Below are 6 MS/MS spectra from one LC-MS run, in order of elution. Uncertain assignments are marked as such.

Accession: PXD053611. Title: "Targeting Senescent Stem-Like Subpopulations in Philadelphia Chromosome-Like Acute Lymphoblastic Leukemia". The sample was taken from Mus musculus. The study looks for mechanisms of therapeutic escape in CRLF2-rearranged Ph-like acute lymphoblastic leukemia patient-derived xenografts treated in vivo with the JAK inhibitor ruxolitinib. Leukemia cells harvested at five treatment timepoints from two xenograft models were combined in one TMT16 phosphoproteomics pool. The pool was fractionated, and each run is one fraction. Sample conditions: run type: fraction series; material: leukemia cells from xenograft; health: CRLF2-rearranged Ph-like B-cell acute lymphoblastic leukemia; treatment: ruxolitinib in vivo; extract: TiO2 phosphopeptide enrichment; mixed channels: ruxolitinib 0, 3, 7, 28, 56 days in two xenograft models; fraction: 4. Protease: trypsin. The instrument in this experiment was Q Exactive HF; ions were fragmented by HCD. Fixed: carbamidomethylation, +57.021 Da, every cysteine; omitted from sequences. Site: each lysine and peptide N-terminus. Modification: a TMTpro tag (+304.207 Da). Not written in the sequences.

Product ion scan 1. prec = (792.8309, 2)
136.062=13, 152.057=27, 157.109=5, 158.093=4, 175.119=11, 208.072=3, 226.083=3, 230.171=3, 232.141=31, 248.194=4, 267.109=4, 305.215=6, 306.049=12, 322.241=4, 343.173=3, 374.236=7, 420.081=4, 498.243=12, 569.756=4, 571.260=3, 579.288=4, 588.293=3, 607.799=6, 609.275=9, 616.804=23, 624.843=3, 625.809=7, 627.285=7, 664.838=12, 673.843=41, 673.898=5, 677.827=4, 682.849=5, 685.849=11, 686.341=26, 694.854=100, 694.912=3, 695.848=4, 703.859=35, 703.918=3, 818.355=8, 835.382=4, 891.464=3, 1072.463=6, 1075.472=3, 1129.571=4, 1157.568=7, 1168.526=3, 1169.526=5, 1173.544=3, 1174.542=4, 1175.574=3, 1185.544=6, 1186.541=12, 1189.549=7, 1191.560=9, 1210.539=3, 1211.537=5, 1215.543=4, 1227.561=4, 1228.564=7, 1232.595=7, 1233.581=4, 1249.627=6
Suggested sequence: S[Phospho]YS[Phospho]REHEGR (confidence 45%) or S[Phospho]Y[Phospho]SREHEGR (confidence 35%) or SY[Phospho]S[Phospho]REHEGR (confidence 10%)
The fragments leave the site open.
Ion assignments for the leading candidate: 175.119 = y(1), 232.141 = y(2), 498.243 = y(4), 627.285 = y(5), 157.109 = y(1)-H2O, 158.093 = y(1)-NH3, 343.173 = y(3)-H2O, 609.275 = y(5)-H2O, 305.215 = whole tag

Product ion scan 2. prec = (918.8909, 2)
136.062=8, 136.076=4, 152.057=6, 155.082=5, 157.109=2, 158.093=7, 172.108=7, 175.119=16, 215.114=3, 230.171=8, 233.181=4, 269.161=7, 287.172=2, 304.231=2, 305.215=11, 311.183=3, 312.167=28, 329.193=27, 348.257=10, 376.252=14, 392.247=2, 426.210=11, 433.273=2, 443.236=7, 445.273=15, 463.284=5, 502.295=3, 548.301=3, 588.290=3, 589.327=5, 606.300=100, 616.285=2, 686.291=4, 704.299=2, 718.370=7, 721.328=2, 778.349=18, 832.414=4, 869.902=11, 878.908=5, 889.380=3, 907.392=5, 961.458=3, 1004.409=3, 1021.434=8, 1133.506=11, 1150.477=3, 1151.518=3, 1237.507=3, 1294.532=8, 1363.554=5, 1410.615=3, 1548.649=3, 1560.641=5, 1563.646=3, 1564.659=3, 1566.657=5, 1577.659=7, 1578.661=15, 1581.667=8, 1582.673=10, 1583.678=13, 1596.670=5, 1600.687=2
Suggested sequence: AS[Phospho]GSENEGDYNPGR (confidence 98%)
Modified residues: phosphorylation on S2; Precursor error: +1.3 ppm; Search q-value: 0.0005
Ion assignments: 175.119 = y(1), 329.193 = y(3), 443.236 = y(4), 606.300 = y(5), 721.328 = y(6), 778.349 = y(7), 907.392 = y(8), 1021.434 = y(9), 1150.477 = y(10), 1237.507 = y(11), 1294.532 = y(12), 376.252 = b(1), 157.109 = y(1)-H2O, 158.093 = y(1)-NH3, 215.114 = y(2)-NH3, 311.183 = y(3)-H2O, 312.167 = y(3)-NH3, 426.210 = y(4)-NH3, 704.299 = y(6)-NH3, 889.380 = y(8)-H2O, 1004.409 = y(9)-NH3, 1363.554 = y(13)-H3PO4, 445.273 = b(2)-H3PO4, 502.295 = b(3)-H3PO4, 589.327 = b(4)-H3PO4, 718.370 = b(5)-H3PO4, 832.414 = b(6)-H3PO4, 961.458 = b(7)-H3PO4, 1133.506 = b(9)-H3PO4, 1410.615 = b(11)-H3PO4, 348.257 = a(1), 869.902 = p-H3PO4++, 155.082 = int PG, 136.076 = immonium Y, 305.215 = whole tag

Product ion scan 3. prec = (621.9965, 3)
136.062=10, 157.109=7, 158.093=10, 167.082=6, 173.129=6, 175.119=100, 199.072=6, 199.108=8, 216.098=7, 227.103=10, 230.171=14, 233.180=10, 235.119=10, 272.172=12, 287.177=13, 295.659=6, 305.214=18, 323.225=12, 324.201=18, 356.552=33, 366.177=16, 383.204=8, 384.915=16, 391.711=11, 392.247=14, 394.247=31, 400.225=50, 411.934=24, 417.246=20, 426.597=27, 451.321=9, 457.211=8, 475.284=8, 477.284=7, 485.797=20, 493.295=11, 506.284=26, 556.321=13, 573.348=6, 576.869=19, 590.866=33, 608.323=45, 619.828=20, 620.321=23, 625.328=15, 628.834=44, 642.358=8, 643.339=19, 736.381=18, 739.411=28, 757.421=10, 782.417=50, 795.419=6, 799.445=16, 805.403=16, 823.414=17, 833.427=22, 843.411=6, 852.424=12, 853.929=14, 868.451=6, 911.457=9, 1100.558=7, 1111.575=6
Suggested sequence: STDQSLEPERLER (confidence 99%)
Modified residues: only the fixed ones; Precursor error: +1.0 ppm; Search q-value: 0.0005
Ion assignments: 175.119 = y(1), 417.246 = y(3), 573.348 = y(4), 287.177 = y(4)++, 799.445 = y(6), 400.225 = y(6)++, 628.834 = y(10)++, 392.247 = b(1), 493.295 = b(2), 608.323 = b(3), 736.381 = b(4), 823.414 = b(5), 157.109 = y(1)-H2O, 158.093 = y(1)-NH3, 556.321 = y(4)-NH3, 782.417 = y(6)-NH3, 391.711 = y(6)-NH3++, 911.457 = y(7)-NH3, 1111.575 = y(9)-NH3, 619.828 = y(10)-H2O++, 620.321 = y(10)-NH3++, 475.284 = b(2)-H2O, 805.403 = b(5)-H2O, 795.419 = a(5), 199.108 = int EP-CO, 216.098 = int QS, 227.103 = int EP, 383.204 = int PER, 625.328 = int PERLE, 305.214 = whole tag

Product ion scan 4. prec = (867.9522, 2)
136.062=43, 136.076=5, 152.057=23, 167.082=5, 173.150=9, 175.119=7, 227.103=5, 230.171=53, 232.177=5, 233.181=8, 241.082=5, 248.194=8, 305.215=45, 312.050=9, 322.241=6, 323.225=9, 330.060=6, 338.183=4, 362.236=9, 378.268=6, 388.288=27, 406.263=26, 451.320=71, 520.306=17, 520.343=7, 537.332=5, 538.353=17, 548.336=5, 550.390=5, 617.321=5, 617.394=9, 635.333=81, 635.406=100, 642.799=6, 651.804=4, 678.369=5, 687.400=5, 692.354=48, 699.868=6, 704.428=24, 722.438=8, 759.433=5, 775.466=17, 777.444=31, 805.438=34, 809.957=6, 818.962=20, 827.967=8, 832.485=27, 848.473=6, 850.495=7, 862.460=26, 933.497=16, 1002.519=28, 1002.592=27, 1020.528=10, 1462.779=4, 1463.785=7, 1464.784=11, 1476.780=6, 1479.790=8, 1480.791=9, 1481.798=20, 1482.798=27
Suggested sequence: TNDGIGAS[Phospho]PSK (confidence 98%)
Modified residues: phosphorylation on S8; Precursor error: +3.0 ppm; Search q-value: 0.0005
Ion assignments: 451.320 = y(1), 538.353 = y(2), 635.406 = y(3), 406.263 = b(1), 520.306 = b(2), 635.333 = b(3), 692.354 = b(4), 805.438 = b(5), 862.460 = b(6), 933.497 = b(7), 520.343 = y(2)-H2O, 617.394 = y(3)-H2O, 704.428 = y(4)-H3PO4, 775.466 = y(5)-H3PO4, 832.485 = y(6)-H3PO4, 1002.592 = y(8)-H3PO4, 617.321 = b(3)-H2O, 1002.519 = b(8)-H3PO4, 378.268 = a(1), 777.444 = a(5), 818.962 = p-H3PO4++, 305.215 = whole tag

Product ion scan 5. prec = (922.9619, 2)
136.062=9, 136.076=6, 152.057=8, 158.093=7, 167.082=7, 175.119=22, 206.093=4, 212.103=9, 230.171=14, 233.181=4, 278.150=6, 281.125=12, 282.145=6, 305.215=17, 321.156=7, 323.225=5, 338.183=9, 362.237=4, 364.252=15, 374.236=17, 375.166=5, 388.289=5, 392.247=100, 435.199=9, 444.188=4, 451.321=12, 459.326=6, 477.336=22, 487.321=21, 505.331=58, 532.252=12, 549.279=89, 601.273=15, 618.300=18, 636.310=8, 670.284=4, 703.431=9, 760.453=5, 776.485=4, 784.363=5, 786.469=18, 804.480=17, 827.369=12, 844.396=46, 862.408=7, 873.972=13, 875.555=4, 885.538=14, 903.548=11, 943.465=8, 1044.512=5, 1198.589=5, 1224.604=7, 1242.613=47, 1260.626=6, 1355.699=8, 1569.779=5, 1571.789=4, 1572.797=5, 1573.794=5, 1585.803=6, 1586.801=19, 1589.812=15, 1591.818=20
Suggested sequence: SLPTTVPES[Phospho]PNYR (confidence 99%)
Modified residues: phosphorylation on S9; Precursor error: +2.7 ppm
Ion assignments: 175.119 = y(1), 338.183 = y(2), 549.279 = y(4), 392.247 = b(1), 505.331 = b(2), 703.431 = b(4), 804.480 = b(5), 903.548 = b(6), 158.093 = y(1)-NH3, 321.156 = y(2)-NH3, 435.199 = y(3)-NH3, 532.252 = y(4)-NH3, 618.300 = y(5)-H3PO4, 844.396 = y(7)-H3PO4, 943.465 = y(8)-H3PO4, 1044.512 = y(9)-H3PO4, 1242.613 = y(11)-H3PO4, 1355.699 = y(12)-H3PO4, 487.321 = b(2)-H2O, 786.469 = b(5)-H2O, 885.538 = b(6)-H2O, 364.252 = a(1), 477.336 = a(2), 776.485 = a(5), 875.555 = a(6), 873.972 = p-H3PO4++, 212.103 = int PN, 375.166 = int PNY, 136.076 = immonium Y, 305.215 = whole tag

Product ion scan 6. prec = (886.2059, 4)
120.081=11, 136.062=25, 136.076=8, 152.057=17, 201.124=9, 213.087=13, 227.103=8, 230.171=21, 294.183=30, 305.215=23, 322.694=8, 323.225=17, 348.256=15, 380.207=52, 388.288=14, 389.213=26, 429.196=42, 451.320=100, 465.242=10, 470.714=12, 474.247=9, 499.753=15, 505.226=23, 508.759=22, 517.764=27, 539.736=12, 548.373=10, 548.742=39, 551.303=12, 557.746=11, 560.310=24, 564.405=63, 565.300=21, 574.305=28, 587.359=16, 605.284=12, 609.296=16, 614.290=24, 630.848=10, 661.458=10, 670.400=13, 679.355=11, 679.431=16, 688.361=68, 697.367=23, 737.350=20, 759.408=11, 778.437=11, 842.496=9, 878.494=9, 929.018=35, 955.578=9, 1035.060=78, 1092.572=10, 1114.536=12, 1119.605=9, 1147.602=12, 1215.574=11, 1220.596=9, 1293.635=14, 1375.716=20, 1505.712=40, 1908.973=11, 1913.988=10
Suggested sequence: RGS[Phospho]GDTSSLIDPDTSLSELRDIYDLK (confidence 99%)
Modified residues: phosphorylation on S3; Precursor error: +2.8 ppm; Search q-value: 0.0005
Ion assignments: 451.320 = y(1), 564.405 = y(2), 679.431 = y(3), 842.496 = y(4), 955.578 = y(5), 670.400 = y(8)++, 778.437 = y(10)++, 878.494 = y(12)++, 929.018 = y(13)++, 1035.060 = y(15)++, 1092.572 = y(16)++, 429.196 = b(5)++, 737.350 = b(11)++, 587.359 = b(3)-H3PO4, 294.183 = b(3)-H3PO4++, 322.694 = b(4)-H3PO4++, 759.408 = b(5)-H3PO4, 380.207 = b(5)-H3PO4++, 470.714 = b(6)-H2O++, 474.247 = b(7)-H3PO4++, 517.764 = b(8)-H3PO4++, 557.746 = b(8)-H2O++, 1147.602 = b(9)-H3PO4, 574.305 = b(9)-H3PO4++, 614.290 = b(9)-H2O++, 630.848 = b(10)-H3PO4++, 1375.716 = b(11)-H3PO4, 688.361 = b(11)-H3PO4++, 201.124 = int SL, 213.087 = int DP, 136.076 = immonium Y, 305.215 = whole tag